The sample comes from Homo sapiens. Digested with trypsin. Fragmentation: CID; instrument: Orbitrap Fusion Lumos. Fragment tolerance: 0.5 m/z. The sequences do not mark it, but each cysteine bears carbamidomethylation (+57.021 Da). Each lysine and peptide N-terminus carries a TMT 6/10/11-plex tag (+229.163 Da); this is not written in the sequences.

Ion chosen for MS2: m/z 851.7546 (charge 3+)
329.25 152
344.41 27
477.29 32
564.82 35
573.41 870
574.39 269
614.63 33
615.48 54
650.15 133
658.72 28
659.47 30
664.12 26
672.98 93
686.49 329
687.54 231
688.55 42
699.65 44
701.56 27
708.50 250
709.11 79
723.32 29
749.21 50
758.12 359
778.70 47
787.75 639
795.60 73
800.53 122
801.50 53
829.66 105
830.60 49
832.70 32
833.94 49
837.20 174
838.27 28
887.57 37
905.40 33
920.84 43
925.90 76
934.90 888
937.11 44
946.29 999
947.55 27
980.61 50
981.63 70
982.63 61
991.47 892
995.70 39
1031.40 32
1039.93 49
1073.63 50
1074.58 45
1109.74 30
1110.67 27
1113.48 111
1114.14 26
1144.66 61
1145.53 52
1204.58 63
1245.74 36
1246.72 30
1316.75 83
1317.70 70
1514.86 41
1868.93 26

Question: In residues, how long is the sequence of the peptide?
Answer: The peptide has 21 residues.

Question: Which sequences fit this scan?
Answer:
- ELNDVSGEATAQEMYLPFPGR - 99%

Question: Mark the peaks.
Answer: 329.25: y3; 573.41: y5; 574.39: y5 M+1; 650.15: b11-H2O++; 686.49: y6; 701.56: b4; 787.75: b13++; 800.53: b5; 801.50: b5 M+1; 833.94: y15++; 887.57: b6; 934.90: b15++; 980.61: y8; 991.47: b16++; 1073.63: b8; 1109.74: y9; 1113.48: b18++; 1144.66: b9; 1145.53: b9 M+1; 1245.74: b10; 1246.72: b10 M+1; 1316.75: b11; 1317.70: b11 M+1